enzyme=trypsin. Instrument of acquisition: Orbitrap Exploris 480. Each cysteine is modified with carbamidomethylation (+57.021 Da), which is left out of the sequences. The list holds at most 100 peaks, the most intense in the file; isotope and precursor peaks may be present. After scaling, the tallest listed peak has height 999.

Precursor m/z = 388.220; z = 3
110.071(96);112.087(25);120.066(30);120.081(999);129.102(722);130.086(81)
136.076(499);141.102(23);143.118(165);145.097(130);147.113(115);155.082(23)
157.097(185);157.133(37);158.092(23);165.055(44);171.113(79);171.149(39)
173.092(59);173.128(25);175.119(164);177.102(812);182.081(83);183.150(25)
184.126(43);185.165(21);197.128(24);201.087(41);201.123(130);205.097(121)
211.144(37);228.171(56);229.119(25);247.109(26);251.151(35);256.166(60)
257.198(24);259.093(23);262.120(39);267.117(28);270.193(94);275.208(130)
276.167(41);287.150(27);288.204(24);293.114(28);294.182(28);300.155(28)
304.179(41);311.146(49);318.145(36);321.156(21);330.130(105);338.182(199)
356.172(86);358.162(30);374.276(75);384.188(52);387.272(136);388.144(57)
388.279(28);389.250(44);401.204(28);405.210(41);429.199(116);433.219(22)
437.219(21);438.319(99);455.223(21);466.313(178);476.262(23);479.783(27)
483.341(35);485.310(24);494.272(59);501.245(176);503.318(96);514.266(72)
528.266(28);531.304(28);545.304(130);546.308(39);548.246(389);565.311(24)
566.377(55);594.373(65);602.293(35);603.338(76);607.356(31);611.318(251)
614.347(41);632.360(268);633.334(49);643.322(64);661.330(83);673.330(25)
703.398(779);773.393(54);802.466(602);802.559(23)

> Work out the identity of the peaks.
immonium F at 120.081 | y1-H2O at 129.102 | y1-NH3 at 130.086 | VA-CO internal at 143.118 | y1 at 147.113 | GV internal at 157.097 | VA internal at 171.113 | AE-CO internal at 173.092 | a2 at 177.102 | AE internal at 201.087 | EV-CO internal at 201.123 | b2 at 205.097 | VK internal at 228.171 | EV internal at 229.119 | GVV internal at 256.166 | y2-H2O at 257.198 | EE internal at 259.093 | b3 at 262.120 | y2 at 275.208 | VAE internal at 300.155 | AEE internal at 330.130 | EEV internal at 358.162 | y3 at 374.276 | VAEE internal at 429.199 | y9(2+) at 479.783 | y4-H2O at 485.310 | y4 at 503.318 | y5-H2O at 614.347 | y5 at 632.360 | y6 at 703.398 | y7 at 802.466

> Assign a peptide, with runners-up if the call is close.
GFGVVAEEVKK
Reliability: 99%

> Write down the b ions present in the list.
b2 and b3.

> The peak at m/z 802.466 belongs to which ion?
What appears at m/z 802.466 is y7, namely the last 7 residues (VAEEVKK), charge 1+.

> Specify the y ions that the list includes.
y1, y2, y3, y4, y5, y6, y7 and y9.

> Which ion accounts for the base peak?
The ion observed at m/z 120.081 is immonium F. It represents the immonium ion of phenylalanine.